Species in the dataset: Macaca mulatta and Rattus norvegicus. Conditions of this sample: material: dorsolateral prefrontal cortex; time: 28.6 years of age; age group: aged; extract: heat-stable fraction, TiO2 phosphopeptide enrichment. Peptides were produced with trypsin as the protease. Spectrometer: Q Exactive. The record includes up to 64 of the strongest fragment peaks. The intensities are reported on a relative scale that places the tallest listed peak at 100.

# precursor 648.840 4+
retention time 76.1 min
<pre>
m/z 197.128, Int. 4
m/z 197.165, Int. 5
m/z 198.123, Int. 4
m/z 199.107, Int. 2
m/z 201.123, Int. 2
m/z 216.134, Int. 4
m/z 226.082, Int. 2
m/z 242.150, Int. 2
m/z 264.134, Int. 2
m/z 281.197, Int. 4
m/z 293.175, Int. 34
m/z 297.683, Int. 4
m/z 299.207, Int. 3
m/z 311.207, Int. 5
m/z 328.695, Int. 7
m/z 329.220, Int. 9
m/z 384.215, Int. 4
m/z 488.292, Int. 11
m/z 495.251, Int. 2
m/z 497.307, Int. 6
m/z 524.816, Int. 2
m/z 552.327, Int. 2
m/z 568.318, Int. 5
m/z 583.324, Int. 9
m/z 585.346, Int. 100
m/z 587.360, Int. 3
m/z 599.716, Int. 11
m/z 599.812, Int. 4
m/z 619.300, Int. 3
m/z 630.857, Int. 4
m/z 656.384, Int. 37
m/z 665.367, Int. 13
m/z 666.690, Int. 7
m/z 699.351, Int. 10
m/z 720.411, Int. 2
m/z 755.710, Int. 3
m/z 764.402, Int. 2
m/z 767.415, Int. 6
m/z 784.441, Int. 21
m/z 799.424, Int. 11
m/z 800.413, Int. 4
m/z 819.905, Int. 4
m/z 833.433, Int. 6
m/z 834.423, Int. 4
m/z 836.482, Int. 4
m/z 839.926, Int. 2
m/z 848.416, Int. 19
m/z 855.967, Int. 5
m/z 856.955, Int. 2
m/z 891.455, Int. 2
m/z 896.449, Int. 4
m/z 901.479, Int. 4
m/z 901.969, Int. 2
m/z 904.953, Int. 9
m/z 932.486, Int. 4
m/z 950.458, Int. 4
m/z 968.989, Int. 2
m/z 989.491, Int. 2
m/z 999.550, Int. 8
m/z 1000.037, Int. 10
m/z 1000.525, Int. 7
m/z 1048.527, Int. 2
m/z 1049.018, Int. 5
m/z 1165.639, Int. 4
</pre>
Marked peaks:
585.346,y5
656.384,y6
293.175,y5++
784.441,y7
848.416,b17++
665.367,b13-H3PO4++
488.292,y4
799.424,b17-H3PO4++
699.351,y20+++
329.220,b3
583.324,y12++
904.953,b18++
328.695,y6++
497.307,b5
767.415,y7-NH3
855.967,b18-H3PO4++
311.207,b3-H2O
568.318,y5-NH3
198.123,b2-H2O
197.128,internal PV
819.905,b16++
896.449,b18-NH3++
384.215,y7-NH3++
216.134,b2
950.458,y18++
901.479,y18-H3PO4++
1165.639,y12
630.857,b12++
297.683,b6++
968.989,b19++
201.123,internal SL
552.327,internal PVAQR
524.816,b10++
199.107,b2-NH3
1048.527,y20++
242.150,internal LQ
Proposed peptide: KSLPAPVAQRPDS(ph)PGGGLQAPGQKR
Confidence: high
Chemical formula: C108H183N36O36P | Calculated monoisotopic mass: 2591.3333 Da | Matched intensity: 76% | Cleavages seen: 14 of 24 | From protein: Hyaluronan binding protein 4 (HABP4, A0A5F7ZB11) | Residues: 97-121 | Species: Macaca mulatta | Measured neutral mass: 2591.331 Da